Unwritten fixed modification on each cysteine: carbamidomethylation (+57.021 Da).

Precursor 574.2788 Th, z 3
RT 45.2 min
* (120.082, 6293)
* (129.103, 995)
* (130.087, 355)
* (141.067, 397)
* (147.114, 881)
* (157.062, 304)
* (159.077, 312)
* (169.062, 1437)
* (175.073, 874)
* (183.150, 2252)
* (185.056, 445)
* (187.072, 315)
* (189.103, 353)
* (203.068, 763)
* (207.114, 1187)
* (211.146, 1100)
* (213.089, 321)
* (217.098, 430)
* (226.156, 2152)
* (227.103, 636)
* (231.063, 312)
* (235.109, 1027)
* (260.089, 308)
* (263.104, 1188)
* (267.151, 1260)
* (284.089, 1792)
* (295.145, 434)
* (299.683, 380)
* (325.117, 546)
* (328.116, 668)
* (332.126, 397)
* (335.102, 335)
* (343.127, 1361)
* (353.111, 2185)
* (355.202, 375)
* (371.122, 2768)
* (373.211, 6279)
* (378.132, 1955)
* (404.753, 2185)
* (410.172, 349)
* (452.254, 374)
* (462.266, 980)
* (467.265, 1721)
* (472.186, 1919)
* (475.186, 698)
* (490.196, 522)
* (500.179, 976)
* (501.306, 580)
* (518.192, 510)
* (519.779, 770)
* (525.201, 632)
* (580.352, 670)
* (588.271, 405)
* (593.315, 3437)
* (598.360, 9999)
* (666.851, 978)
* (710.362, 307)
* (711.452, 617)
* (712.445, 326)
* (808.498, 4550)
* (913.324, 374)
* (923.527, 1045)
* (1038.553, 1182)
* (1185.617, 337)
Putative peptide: EGDSFFDDPIPKPEK, 99%
Molecular formula: C78H113N17O27 | Backbone bonds with an ion: 11 of 14 | Source protein: Centrosomal protein 43 (CEP43, O95684) | Species: Homo sapiens | Precursor neutral mass: 1719.815 Da
Peaks accounted for: 120.082: immonium F, 129.103: y_1-18, 130.087: y_1-17, 147.114: y_1, 159.077: a_2, 169.062: b_2-18, 175.073: internal-DS-28, 183.150: internal-PI-28, 185.056: internal-DS-18, 187.072: b_2, 203.068: internal-DS, 207.114: internal-SF-28, 211.146: internal-PI, 213.089: internal-DP, 217.098: internal-SF-18, 226.156: internal-PK, 227.103: internal-PE, 231.063: internal-DD, 235.109: internal-SF, 260.089: internal-GDS, 263.104: internal-FD, 267.151: internal-FF-28, 284.089: b_3-18, 295.145: internal-FF, 299.683: y_5(2+), 328.116: internal-DDP, 355.202: y_3-18, 371.122: b_4-18, 373.211: y_3, 378.132: internal-FDD, 404.753: y_7(2+), 410.172: internal-FFD, 452.254: internal-PKPE, 462.266: y_8(2+), 475.186: internal-FDDP, 501.306: y_4, 518.192: b_5-18, 519.779: y_9(2+), 525.201: internal-FFDD, 580.352: y_5-18, 593.315: y_10(2+), 598.360: y_5, 666.851: y_11(2+), 710.362: y_12(2+), 808.498: y_7, 913.324: b_8, 923.527: y_8, 1038.553: y_9, 1185.617: y_10

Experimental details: The biological source of the sample is Homo sapiens. The experiment used HCD for fragmentation.